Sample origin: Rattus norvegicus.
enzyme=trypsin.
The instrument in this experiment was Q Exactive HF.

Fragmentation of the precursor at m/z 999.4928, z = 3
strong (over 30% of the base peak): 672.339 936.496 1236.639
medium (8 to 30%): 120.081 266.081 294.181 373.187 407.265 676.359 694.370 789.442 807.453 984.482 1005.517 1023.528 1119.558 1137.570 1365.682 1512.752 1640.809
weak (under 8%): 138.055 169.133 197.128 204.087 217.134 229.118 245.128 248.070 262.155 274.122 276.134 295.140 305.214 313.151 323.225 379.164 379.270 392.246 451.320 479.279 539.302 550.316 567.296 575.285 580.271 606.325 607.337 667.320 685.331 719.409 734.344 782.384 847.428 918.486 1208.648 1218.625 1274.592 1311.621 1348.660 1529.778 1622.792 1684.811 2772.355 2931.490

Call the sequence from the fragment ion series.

The precursor ion at m/z 999.4928 carries charge 3+, so its neutral mass is 2995.457 Da.

y fragments, read from the C-terminus, starting with one water and one proton (19.018):
y2 266.081: +247.063 = maybe C(+57.02) + S; order not shown
y3 379.164: +113.083 = L/I
y5 575.285: +196.121 = maybe P + V; order not shown
y6 672.339: +97.054 = P
y? 984.482: +312.143 = a gap that this step does not resolve
Mass difference, last y ion to MH+: 2011.98 = a gap that this step does not resolve

Start at 1.007 (a proton) and follow the b series from the N-terminus:
b1 392.246: +391.239 = S with the terminal +304.21
b2 479.279: +87.033 = S
b3 550.316: +71.037 = A
b4 607.337: +57.021 = G
b5 694.370: +87.033 = S
b6 807.453: +113.083 = L/I
b7 936.496: +129.043 = E
b8 1023.528: +87.032 = S
b9 1137.570: +114.042 = N
b10 1236.639: +99.069 = V
b11 1365.682: +129.043 = E
b12 1512.752: +147.070 = F
b13 1640.809: +128.057 = Q

Between the cleavages of b 1640.809 and y 984.482, by the precursor mass: 372.18 = a gap that this step does not resolve

Sequence with mass gaps: [+304.2071]-SSAGSLESNVEFQ(372.18 Da)(312.143 Da)P(196.121 Da)L(247.063 Da). I and L are not distinguished.

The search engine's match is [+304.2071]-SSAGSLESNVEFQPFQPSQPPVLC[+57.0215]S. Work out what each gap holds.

The gap of 372.18 is PFQ, calculated 372.180.
The gap of 312.143 is PSQ, calculated 312.143.
The gap of 196.121 is PV, calculated 196.121.
The gap of 247.063 is C[+57.0215]S, calculated 247.063.
Peptide mass: 2995.456 Da (calculated).

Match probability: 99%
Peak identities: 120.081 imm F, 169.133 internal-PV-CO, 197.128 internal-PV, 217.134 internal-PF-CO, 229.118 internal-VE, 245.128 internal-PF, 248.070 y2-H2O, 266.081 y2, 274.122 internal-LC[+57.0215], 276.134 internal-FQ, 294.181 internal-PPV, 295.140 internal-QPS-H2O, 305.214 intact tag, 313.151 internal-QPS, 373.187 internal-FQP, 379.164 y3, 392.246 b1, 407.265 internal-PPVL, 479.279 b2, 550.316 b3, 567.296 internal-PPVLC[+57.0215], 575.285 y5, 606.325 internal-PSQPPV, 607.337 b4, 672.339 y6, 676.359 b5-H2O, 685.331 internal-PFQPSQ, 694.370 b5, 782.384 y7-H2O, 789.442 b6-H2O, 807.453 b6, 918.486 b7-H2O, 936.496 b7, 984.482 y9, 1005.517 b8-H2O, 1023.528 b8, 1119.558 b9-H2O, 1137.570 b9, 1208.648 a10, 1218.625 b10-H2O, 1236.639 b10, 1348.660 b11-NH3, 1365.682 b11, 1512.752 b12, 1622.792 b13-H2O, 1640.809 b13